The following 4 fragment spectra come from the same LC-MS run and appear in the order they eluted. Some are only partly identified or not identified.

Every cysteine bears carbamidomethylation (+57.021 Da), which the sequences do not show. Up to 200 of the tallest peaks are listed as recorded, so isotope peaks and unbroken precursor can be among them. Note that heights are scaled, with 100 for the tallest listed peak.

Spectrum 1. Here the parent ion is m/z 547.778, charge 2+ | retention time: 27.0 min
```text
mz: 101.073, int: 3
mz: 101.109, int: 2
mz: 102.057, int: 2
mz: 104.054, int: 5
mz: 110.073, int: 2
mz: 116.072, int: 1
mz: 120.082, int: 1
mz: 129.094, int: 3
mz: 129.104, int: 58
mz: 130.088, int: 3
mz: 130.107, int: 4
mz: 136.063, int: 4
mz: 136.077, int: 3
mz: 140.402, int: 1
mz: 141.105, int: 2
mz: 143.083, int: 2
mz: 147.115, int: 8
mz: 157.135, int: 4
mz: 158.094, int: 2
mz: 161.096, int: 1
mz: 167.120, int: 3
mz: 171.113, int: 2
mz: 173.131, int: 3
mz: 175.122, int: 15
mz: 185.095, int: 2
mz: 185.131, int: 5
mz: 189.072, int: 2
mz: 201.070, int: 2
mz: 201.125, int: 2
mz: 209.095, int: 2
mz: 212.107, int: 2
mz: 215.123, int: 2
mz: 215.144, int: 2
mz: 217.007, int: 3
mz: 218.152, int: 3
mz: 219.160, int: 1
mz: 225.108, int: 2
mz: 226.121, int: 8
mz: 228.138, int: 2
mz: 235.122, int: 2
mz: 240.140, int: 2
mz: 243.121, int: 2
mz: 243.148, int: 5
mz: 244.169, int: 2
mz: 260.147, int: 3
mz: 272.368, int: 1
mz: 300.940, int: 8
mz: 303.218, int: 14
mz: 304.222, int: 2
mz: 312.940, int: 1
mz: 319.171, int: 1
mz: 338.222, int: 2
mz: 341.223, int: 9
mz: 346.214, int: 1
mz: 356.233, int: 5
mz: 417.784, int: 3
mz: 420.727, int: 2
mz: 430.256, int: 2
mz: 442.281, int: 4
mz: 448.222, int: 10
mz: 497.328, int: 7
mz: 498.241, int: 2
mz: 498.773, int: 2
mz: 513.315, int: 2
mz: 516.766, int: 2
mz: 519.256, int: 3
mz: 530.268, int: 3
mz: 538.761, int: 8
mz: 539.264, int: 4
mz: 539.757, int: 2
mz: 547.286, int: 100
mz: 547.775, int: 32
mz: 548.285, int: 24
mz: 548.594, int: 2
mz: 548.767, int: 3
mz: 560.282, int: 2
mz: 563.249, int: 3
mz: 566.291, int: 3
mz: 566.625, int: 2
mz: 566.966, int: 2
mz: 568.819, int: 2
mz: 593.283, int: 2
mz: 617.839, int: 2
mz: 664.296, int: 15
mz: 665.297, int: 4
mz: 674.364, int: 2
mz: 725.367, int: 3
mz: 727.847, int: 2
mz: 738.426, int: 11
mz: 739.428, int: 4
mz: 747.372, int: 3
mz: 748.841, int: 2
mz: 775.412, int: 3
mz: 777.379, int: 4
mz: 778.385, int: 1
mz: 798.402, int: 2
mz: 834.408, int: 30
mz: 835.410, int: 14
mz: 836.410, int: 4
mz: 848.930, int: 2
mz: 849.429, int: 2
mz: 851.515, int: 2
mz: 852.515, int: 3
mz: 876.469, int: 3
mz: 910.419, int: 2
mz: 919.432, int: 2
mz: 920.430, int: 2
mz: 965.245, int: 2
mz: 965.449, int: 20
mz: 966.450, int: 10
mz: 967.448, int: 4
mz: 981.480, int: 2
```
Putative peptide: KMGITDASDR as its M+1 isotope (secure)
Calculated monoisotopic mass: 1092.5234 Da
Species: Carnobacterium maltaromaticum
Order taken from the database: A7-D9
Annotation: 101.109: a1+; 104.054: imm(M); 158.094: y1-NH3+; 175.122: y1+; 243.121: b2-NH3+; 260.147: b2+; 430.256: b4+; 448.222: y4+; 538.761: p-NH3++; 539.264: p-NH3++ isotope; 563.249: y5+; 664.296: y6+; 665.297: y6+ isotope; 777.379: y7+; 778.385: y7+ isotope; 834.408: y8+; 835.410: y8+ isotope; 836.410: y8+ 2nd isotope; 919.432: b9+; 920.430: b9+ isotope; 965.449: y9+; 966.450: y9+ isotope; 967.448: y9+ 2nd isotope

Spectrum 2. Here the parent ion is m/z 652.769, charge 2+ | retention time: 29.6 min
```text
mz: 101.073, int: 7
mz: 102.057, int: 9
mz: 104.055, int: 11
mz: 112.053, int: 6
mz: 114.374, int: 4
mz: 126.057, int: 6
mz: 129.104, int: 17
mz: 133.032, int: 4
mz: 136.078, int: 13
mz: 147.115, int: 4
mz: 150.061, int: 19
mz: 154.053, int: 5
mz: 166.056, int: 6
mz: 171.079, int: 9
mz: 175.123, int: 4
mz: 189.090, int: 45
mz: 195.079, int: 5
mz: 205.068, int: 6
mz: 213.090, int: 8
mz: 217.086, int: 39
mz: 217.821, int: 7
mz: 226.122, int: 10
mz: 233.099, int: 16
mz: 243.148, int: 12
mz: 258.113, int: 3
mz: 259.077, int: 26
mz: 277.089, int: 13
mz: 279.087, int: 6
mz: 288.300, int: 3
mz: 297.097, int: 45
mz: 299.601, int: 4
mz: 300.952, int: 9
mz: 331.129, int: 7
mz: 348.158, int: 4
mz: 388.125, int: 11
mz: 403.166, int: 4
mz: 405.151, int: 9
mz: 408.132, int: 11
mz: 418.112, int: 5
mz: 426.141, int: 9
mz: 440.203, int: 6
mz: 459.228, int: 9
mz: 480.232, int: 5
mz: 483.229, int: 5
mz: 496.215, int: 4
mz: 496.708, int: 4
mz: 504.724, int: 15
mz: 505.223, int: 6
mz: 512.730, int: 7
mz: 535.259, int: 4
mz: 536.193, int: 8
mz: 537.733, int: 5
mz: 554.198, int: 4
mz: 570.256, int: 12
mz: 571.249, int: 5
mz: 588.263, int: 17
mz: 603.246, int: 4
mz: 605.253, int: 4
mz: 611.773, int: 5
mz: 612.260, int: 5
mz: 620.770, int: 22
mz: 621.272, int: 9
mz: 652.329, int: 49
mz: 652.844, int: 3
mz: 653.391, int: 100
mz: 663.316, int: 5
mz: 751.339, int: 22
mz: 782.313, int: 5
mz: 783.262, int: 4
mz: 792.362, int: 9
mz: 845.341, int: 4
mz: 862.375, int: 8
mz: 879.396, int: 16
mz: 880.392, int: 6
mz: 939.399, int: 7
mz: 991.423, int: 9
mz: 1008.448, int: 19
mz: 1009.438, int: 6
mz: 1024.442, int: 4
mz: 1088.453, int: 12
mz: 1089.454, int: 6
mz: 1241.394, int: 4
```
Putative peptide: SENKEYQEM(ox)M (probable); else SENKEYQEMM(ox) (outside chance)
Calculated monoisotopic mass: 1303.5061 Da
Species: Carnobacterium maltaromaticum
Order taken from the database: S1-E2
Annotation for the leading candidate: 101.073: imm(Q); 102.057: imm(E); 104.055: imm(M); 136.078: imm(Y); 150.061: y1+; 189.090: a2+; 217.086: b2+; 233.099: y2-CH4SO+; 243.148: internal NK; 258.113: internal QE; 259.077: internal EM(ox)-H2O; 277.089: internal EM(ox); 279.087: y2-H2O+; 297.097: y2+; 331.129: b3+; 405.151: internal QEM(ox); 408.132: y3-H2O+; 426.141: y3+; 440.203: b7++; 459.228: b4+; 496.215: b8-NH3++; 504.724: b8++; 505.223: b8++ isotope; 535.259: internal NKEY; 536.193: y4-H2O+; 554.198: y4+; 570.256: b5-H2O+; 571.249: b5-NH3+; 588.263: b5+; 620.770: p-CH4SO++; 621.272: p-CH4SO++ isotope; 751.339: b6+; 782.313: y6-CH4SO+; 862.375: b7-NH3+; 879.396: b7+; 880.392: b7+ isotope; 991.423: b8-NH3+; 1008.448: b8+; 1088.453: y8+; 1089.454: y8+ isotope

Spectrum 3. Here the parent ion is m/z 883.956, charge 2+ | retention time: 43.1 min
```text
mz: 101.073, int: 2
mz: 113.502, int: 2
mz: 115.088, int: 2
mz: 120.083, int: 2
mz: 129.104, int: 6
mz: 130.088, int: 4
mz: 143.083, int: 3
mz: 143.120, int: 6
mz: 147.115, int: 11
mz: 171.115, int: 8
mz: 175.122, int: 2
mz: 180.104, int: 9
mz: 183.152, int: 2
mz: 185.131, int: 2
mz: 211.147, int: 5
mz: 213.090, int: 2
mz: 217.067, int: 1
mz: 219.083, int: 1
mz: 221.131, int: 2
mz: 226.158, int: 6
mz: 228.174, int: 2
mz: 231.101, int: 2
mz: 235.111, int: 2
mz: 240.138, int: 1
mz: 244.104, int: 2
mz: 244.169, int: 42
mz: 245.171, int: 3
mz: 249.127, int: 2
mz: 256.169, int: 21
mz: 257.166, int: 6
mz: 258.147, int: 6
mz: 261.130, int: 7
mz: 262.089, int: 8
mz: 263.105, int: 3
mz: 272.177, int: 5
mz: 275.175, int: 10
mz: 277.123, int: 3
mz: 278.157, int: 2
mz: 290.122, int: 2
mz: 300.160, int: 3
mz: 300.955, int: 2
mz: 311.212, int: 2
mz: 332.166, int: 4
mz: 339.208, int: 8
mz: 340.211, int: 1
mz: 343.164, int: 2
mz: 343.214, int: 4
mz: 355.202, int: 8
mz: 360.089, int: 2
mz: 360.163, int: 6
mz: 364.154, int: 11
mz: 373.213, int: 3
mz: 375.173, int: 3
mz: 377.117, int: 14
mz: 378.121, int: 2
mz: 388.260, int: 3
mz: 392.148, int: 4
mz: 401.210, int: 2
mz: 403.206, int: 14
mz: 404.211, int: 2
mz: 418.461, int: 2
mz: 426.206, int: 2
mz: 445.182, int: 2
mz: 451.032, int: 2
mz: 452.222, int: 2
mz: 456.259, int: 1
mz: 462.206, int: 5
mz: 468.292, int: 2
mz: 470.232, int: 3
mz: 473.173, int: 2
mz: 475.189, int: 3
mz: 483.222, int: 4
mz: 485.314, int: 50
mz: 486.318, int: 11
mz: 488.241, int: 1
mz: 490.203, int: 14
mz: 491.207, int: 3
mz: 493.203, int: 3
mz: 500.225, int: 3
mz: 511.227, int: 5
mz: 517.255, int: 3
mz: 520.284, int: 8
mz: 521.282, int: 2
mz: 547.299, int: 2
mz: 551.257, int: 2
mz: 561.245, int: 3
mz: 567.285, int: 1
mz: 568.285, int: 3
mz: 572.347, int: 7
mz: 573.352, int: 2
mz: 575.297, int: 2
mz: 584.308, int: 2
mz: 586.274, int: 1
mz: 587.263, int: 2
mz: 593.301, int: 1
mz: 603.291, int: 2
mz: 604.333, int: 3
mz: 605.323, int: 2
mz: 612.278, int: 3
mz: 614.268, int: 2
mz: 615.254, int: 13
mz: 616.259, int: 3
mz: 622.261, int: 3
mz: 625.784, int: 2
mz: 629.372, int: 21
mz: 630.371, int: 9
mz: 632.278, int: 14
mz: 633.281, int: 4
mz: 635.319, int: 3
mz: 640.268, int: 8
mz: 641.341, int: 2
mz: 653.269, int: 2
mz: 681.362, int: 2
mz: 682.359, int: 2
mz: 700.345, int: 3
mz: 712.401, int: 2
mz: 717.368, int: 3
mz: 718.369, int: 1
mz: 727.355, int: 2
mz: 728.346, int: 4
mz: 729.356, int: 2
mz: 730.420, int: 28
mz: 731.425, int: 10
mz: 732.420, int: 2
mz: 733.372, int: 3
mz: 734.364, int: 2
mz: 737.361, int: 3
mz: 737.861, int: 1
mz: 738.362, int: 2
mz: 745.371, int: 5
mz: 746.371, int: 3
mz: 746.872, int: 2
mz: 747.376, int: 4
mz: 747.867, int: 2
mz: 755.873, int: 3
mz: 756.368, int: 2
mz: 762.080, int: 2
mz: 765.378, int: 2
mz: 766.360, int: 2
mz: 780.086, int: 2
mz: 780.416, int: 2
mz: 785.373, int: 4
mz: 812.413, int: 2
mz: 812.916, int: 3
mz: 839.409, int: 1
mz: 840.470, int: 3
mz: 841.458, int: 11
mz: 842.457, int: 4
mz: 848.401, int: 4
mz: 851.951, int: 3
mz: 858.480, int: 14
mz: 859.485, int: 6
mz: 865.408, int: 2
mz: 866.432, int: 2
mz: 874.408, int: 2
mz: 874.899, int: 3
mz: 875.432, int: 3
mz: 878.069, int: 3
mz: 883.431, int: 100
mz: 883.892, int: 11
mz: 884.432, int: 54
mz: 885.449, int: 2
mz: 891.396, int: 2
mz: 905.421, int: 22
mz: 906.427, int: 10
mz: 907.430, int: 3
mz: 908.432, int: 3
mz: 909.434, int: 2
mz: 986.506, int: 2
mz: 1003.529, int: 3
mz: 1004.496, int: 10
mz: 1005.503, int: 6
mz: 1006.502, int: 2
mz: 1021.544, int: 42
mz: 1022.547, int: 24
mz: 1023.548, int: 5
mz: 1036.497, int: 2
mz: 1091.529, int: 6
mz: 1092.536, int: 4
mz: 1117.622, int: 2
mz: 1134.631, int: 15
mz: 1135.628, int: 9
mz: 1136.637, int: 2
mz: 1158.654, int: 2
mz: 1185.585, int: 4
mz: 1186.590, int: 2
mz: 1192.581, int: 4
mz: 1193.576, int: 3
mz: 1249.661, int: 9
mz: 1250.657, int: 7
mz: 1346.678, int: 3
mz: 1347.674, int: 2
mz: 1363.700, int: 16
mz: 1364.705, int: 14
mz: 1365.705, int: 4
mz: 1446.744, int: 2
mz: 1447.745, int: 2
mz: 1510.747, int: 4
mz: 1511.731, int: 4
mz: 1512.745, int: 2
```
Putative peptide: AAIM(ox)NDIYQTGSPLQK as its M+1 isotope (secure)
Calculated monoisotopic mass: 1764.8716 Da
Species: Carnobacterium maltaromaticum
Order taken from the database: none
Annotation: 101.073: imm(Q); 115.088: a2+; 129.104: y1-H2O+; 130.088: y1-NH3+; 143.083: b2+; 147.115: y1+; 183.152: internal PL-CO; 185.131: internal AI; 211.147: internal PL; 228.174: a3+; 256.169: b3+; 257.166: y2-H2O+; 258.147: y2-NH3+; 261.130: internal IM(ox); 262.089: internal M(ox)N; 275.175: y2+; 332.166: internal AIM(ox); 339.208: b4-CH4SO+; 340.211: b4-CH4SO+ isotope; 343.164: internal NDI; 355.202: internal GSPL; 375.173: internal IM(ox)N; 377.117: internal M(ox)ND; 378.121: internal M(ox)ND isotope; 388.260: y3+; 403.206: b4+; 404.211: b4+ isotope; 468.292: y4-NH3+; 485.314: y4+; 486.318: y4+ isotope; 490.203: internal IM(ox)ND; 491.207: internal IM(ox)ND isotope; 500.225: b5-NH3+; 517.255: b5+; 572.347: y5+; 573.352: y5+ isotope; 614.268: b6-H2O+; 615.254: b6-NH3+; 616.259: b6-NH3+ isotope; 629.372: y6+; 630.371: y6+ isotope; 632.278: b6+; 633.281: b6+ isotope; 681.362: b7-CH4SO+; 682.359: b7-CH4SO+ isotope; 712.401: y7-H2O+; 717.368: a7+; 718.369: a7+ isotope; 727.355: b7-H2O+; 730.420: y7+; 731.425: y7+ isotope; 745.371: b7+; 746.371: b7+ isotope; 755.873: y13++; 756.368: y13++ isotope; 780.416: y14-CH4SO++; 812.413: y14++; 812.916: y14++ isotope; 840.470: y8-H2O+; 841.458: y8-NH3+; 842.457: y8-NH3+ isotope; 858.480: y8+; 859.485: y8+ isotope; 891.396: b8-NH3+; 1003.529: y9-H2O+; 1021.544: y9+; 1022.547: y9+ isotope; 1023.548: y9+ 2nd isotope; 1036.497: b9+; 1134.631: y10+; 1135.628: y10+ isotope; 1136.637: y10+ 2nd isotope; 1249.661: y11+; 1250.657: y11+ isotope; 1346.678: y12-NH3+; 1347.674: y12-NH3+ isotope; 1363.700: y12+; 1364.705: y12+ isotope; 1365.705: y12+ 2nd isotope; 1446.744: y13-CH4SO+; 1447.745: y13-CH4SO+ isotope; 1510.747: y13+

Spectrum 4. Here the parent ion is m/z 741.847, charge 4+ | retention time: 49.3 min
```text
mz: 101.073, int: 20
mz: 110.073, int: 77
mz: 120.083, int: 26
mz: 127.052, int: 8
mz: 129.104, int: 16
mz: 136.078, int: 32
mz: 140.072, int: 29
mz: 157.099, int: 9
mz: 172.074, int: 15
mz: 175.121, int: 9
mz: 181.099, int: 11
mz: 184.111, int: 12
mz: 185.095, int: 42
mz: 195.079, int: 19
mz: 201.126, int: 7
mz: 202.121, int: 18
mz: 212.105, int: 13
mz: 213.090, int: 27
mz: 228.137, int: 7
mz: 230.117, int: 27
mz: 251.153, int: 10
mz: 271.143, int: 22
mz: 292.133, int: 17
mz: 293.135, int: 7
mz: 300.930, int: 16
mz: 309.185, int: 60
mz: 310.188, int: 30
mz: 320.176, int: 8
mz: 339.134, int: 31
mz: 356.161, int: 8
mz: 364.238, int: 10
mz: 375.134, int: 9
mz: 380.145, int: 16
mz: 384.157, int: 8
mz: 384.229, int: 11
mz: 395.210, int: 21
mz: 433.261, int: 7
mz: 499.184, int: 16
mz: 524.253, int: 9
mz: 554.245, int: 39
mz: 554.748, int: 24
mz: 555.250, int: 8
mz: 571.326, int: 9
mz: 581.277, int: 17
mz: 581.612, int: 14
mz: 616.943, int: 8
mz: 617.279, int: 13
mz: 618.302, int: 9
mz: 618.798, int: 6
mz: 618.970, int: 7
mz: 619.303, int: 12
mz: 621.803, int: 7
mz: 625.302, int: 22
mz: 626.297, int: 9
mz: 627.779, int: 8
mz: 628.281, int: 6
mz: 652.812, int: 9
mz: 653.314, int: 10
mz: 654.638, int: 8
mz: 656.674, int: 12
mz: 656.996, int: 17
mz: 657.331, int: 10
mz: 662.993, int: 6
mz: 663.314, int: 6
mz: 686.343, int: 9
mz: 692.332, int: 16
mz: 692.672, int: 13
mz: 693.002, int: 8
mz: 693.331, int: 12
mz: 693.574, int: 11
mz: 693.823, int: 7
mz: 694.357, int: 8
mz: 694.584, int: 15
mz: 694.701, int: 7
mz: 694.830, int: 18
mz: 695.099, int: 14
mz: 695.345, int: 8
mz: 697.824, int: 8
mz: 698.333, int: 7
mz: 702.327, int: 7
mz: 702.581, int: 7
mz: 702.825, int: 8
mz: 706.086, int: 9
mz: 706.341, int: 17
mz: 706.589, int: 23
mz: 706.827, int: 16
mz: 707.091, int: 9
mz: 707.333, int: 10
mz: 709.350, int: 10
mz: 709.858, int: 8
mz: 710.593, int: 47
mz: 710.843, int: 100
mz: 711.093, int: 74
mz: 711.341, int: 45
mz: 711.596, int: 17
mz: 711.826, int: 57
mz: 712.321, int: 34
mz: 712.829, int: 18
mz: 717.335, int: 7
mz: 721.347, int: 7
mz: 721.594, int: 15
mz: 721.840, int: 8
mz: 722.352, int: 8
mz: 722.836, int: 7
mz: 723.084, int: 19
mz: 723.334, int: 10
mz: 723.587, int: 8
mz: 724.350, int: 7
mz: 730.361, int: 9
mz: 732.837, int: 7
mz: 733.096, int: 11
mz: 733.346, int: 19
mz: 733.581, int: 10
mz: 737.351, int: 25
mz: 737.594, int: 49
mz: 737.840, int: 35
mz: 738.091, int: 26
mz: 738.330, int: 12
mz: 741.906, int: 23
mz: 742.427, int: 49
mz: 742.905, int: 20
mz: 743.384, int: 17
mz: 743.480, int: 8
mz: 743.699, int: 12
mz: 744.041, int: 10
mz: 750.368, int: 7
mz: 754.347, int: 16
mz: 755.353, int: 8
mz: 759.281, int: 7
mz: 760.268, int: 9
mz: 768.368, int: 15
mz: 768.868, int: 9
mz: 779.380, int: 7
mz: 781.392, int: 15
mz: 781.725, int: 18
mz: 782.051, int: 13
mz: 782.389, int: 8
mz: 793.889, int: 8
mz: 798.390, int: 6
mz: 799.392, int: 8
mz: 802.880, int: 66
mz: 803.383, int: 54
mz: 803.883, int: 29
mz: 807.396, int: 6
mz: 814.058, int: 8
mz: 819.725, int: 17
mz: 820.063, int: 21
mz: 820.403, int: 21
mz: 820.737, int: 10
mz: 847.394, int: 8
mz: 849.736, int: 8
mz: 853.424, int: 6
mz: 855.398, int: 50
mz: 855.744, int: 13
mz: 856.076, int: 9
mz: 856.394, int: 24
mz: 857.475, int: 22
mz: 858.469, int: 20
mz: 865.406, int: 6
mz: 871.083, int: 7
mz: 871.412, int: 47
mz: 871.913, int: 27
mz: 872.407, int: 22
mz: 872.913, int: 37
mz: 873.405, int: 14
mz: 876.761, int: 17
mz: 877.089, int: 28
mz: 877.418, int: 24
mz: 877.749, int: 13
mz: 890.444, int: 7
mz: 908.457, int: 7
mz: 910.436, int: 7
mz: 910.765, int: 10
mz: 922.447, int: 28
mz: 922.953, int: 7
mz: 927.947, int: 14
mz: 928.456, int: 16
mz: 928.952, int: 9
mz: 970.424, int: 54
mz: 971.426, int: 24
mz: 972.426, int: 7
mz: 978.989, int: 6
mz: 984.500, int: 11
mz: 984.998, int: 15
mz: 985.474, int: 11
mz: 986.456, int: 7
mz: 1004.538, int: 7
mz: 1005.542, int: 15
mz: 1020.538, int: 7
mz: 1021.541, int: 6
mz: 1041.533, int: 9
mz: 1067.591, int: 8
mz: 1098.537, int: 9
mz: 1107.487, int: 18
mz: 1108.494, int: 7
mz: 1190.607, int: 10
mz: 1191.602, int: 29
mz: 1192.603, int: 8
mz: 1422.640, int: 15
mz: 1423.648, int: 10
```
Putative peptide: QTGNEN(deam)M(ox)IILHCLPAFHDTETEYGR as its M+1 isotope (uncertain); else QTGN(deam)ENM(ox)IILHCLPAFHDTETEYGR as its M+1 isotope (outside chance)
Species: Carnobacterium maltaromaticum
Annotation for the leading candidate: 101.073: a1+; 110.073: imm(H); 120.083: imm(F); 136.078: imm(Y); 175.121: y1+; 202.121: a2+; 212.105: b2-H2O+; 213.090: b2-NH3+; 230.117: b2+; 364.238: internal ILH; 384.157: b4-NH3+; 395.210: y3+; 524.253: y4+; 554.245: y9++; 554.748: y9++ isotope; 555.250: y9++ 2nd isotope; 625.302: y5+; 626.297: b11-NH3++; 627.779: y10++; 628.281: y10++ isotope; 702.825: y12-H2O++; 711.826: y12++; 737.351: b19+++; 754.347: y6+; 755.353: y6+ isotope; 768.368: y13++; 768.868: y13++ isotope; 855.398: y7+; 856.394: y7+ isotope; 970.424: y8+; 971.426: y8+ isotope; 972.426: y8+ 2nd isotope; 1107.487: y9+; 1108.494: y9+ isotope; 1422.640: y12+; 1423.648: y12+ isotope

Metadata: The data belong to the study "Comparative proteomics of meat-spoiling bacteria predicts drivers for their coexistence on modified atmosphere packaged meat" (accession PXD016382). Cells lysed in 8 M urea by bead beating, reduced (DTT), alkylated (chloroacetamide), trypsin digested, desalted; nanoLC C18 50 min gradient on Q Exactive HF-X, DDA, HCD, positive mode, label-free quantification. For digestion, trypsin was used. Fragment spectra were generated by HCD and measured on Q Exactive HF-X.